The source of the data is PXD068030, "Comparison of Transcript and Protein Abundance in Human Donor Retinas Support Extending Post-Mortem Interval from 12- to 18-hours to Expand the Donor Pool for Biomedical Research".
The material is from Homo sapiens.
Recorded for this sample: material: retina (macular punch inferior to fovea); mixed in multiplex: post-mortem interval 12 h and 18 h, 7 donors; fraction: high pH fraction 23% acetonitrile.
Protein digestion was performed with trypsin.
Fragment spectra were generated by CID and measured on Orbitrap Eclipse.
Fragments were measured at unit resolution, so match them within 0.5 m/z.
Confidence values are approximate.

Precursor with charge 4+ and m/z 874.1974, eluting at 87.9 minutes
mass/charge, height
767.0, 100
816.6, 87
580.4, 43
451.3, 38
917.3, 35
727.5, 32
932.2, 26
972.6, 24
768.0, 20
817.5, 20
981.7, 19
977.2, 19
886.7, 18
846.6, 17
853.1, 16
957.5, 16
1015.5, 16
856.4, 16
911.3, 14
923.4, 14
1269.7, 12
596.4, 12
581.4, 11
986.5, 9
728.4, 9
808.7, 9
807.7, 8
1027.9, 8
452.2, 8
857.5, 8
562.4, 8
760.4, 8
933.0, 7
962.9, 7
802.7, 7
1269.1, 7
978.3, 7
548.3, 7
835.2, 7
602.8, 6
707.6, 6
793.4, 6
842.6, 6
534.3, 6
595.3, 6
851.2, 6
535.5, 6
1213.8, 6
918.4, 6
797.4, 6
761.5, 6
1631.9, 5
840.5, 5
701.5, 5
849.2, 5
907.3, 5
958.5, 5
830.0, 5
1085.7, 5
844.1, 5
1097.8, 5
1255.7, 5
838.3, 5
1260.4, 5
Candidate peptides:
1. (+304.21)-NDPEILAM(+15.99)TNLVSAYQNNDITEFEK(+304.21) (confidence 99%)
Formula: C140[13C]14H243N33[15N]4O52S
Cleavages seen: 12 of 24
Neutral mass: 3492.760 Da
Residues the ladder does not order: N1-D2, P3-E4, A7-L11, S13-A14, N17-I20, T21-E22
Explained peaks: b11++ (767.0), b12++ (816.6), y2+ (580.4), y1+ (451.3), y3+ (727.5), y13++ (932.2), y14-H2O++ (972.6), y14++ (981.7), b15++ (977.2), b14-H2O++ (886.7), y11++ (853.1), y5+ (957.5), y4+ or b5-NH3+ (856.4), y2+ iso1 (581.4), b6+ (986.5), y3+ iso1 (728.4), b12-H2O++ (807.7), y1+ iso1 (452.2), y2-H2O+ (562.4), b4+ (760.4), b20++ (1269.1), y9++ (707.6), b2+ (534.3), b12+ (1631.9), y5+ iso1 (958.5)